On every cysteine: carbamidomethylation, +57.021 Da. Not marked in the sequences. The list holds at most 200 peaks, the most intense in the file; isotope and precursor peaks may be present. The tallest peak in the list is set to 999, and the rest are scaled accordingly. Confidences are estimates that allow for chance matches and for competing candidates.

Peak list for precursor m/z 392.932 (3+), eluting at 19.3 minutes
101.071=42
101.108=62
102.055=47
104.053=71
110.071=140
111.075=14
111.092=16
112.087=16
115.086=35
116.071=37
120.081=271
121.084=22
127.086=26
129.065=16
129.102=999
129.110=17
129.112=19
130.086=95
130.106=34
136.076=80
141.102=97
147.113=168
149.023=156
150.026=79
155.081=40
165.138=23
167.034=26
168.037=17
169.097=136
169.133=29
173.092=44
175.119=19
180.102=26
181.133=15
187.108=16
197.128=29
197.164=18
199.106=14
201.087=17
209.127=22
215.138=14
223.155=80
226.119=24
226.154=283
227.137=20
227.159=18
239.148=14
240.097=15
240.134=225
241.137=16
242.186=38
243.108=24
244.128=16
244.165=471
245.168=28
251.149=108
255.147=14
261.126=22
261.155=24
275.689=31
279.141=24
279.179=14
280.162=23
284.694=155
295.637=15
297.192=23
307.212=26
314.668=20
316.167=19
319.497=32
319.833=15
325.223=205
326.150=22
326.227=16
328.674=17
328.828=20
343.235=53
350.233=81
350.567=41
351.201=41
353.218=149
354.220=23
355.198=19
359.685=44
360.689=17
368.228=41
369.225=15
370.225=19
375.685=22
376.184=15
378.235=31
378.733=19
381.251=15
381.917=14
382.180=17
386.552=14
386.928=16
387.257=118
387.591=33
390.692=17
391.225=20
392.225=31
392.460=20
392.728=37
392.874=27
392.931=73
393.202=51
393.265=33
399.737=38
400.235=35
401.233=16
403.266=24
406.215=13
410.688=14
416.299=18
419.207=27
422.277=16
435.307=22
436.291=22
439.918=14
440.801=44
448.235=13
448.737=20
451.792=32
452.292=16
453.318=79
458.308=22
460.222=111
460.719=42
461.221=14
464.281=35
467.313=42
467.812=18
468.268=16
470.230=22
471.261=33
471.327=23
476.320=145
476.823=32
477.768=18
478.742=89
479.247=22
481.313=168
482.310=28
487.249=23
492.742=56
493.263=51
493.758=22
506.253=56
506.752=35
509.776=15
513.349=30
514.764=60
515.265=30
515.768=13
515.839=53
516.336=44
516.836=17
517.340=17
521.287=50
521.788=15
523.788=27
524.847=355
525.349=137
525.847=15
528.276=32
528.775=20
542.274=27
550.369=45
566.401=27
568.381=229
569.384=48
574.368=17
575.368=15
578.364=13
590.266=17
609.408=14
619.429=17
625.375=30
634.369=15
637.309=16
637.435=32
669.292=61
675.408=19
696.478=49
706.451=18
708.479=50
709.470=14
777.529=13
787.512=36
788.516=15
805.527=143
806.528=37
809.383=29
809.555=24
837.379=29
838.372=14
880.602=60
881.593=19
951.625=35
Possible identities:
1. KPAALKPKVPK | 99%
PTMs: none | Calculated mass: 1175.7754 Da | Intensity explained: 52% | Cleavages seen: 10 of 10 | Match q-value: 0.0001 | Protein match: Microtubule-associated protein 1B (MAP1B, P46821) | Position in protein: 751-761 | Neutral mass: 1175.774 Da | Order not shown by the fragments: none
Peaks accounted for:
| m/z | ion |
|---|---|
| 101.11 | a1 |
| 129.10 | y1-H2O |
| 130.09 | y1-NH3 |
| 147.11 | y1 |
| 209.13 | b2-NH3 |
| 226.15 | b2 |
| 227.14 | y2-NH3 |
| 227.16 | b2 isotope |
| 240.13 | int(PAA) |
| 241.14 | int(PAA) isotope |
| 244.17 | y2 |
| 245.17 | y2 isotope |
| 279.18 | b3-H2O |
| 280.16 | b3-NH3 |
| 284.69 | y5++ |
| 297.19 | b3 |
| 325.22 | y3-H2O |
| 326.23 | y3-H2O isotope |
| 343.24 | y3 |
| 350.23 | y10+++ |
| 350.57 | y10+++ isotope |
| 351.20 | b4-NH3 |
| 353.22 | int(PAAL) |
| 354.22 | int(PAAL) isotope |
| 368.23 | b4 |
| 386.93 | parent-H2O+++ |
| 387.26 | parent-NH3+++ |
| 387.59 | parent-NH3+++ isotope |
| 392.93 | parent+++ |
| 393.27 | parent+++ isotope |
| 422.28 | int(PKVP) |
| 440.80 | y8++ |
| 453.32 | y4-H2O |
| 458.31 | b9-H2O++ |
| 464.28 | b5-NH3 |
| 467.31 | b9++ |
| 467.81 | b9++ isotope |
| 471.33 | y4 |
| 476.32 | y9++ |
| 476.82 | y9++ isotope |
| 481.31 | b5 |
| 515.84 | b10++ |
| 516.34 | b10++ isotope |
| 516.84 | b10++ 2nd isotope |
| 517.34 | b10++ 3rd isotope |
| 524.85 | y10++ |
| 525.35 | y10++ isotope |
| 525.85 | y10++ 2nd isotope |
| 568.38 | y5 |
| 569.38 | y5 isotope |
| 578.36 | int(PAALKP) |
| 609.41 | b6 |
| 696.48 | y6 |
| 809.56 | y7 |
| 880.60 | y8 |
| 951.63 | y9 |

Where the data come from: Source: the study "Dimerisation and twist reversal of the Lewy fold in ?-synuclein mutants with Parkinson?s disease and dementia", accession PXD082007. Sampled organism(s): Homo sapiens. The sample: material: brain; extract: sarkosyl-insoluble fraction; method: label-free LC-MS/MS, Q Exactive Plus. The digest was prepared with trypsin. Fragmentation: HCD.